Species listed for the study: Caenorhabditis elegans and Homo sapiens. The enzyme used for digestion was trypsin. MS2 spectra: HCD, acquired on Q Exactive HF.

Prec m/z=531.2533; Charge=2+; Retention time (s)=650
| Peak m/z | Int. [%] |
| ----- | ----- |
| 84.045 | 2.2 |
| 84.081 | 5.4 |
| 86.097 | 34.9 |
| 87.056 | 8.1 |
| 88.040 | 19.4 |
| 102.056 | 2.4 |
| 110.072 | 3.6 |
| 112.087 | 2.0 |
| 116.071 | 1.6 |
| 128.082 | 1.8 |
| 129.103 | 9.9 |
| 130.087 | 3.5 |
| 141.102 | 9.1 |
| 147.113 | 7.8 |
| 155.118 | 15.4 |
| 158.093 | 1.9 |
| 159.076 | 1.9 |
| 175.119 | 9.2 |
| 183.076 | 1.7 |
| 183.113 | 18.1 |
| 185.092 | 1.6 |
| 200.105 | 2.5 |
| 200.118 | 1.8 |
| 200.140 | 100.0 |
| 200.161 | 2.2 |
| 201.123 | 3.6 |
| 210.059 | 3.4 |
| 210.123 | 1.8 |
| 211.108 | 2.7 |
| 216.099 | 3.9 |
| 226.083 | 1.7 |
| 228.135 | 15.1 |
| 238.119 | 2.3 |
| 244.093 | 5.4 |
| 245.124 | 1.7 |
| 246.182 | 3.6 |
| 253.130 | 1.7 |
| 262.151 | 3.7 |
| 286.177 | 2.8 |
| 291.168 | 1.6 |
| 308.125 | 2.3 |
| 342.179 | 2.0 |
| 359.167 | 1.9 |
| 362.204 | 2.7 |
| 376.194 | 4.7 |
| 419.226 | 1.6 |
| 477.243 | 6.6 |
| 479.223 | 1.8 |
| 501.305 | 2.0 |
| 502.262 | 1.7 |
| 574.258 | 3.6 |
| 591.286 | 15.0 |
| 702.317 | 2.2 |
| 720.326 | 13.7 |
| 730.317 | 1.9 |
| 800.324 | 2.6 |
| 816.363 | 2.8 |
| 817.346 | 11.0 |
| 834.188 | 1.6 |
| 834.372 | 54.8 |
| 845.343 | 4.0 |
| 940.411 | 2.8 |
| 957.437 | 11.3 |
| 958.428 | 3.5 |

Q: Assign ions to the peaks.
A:
E-H2O immonium: 84.045
L/I immonium: 86.097
a1: 87.056
E immonium: 102.056
R-NH3 immonium: 112.087
y1-NH3: 158.093
y1: 175.119
a2: 200.140
b2-H2O: 210.123
b2-NH3: 211.108
internal NT: 216.099
internal NE-H2O: 226.083
b2: 228.135
internal NE: 244.093
y2-NH3: 245.124
y2: 262.151
b3: 342.179
y3-NH3: 359.167
y3: 376.194
y4: 477.243
y5-NH3: 574.258
y5: 591.286
y6-H2O: 702.317
y6: 720.326
y7-H2O: 816.363
y7-NH3: 817.346
y7: 834.372

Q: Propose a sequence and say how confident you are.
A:
* NINENTNSR 0.99

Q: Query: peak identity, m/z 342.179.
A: You are looking at b3 at m/z 342.179, which corresponds to the first 3 residues (NIN), charge 1+.

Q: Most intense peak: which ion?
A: m/z 200.140 represents a2, namely the first 2 residues (NI), charge 1+, minus CO.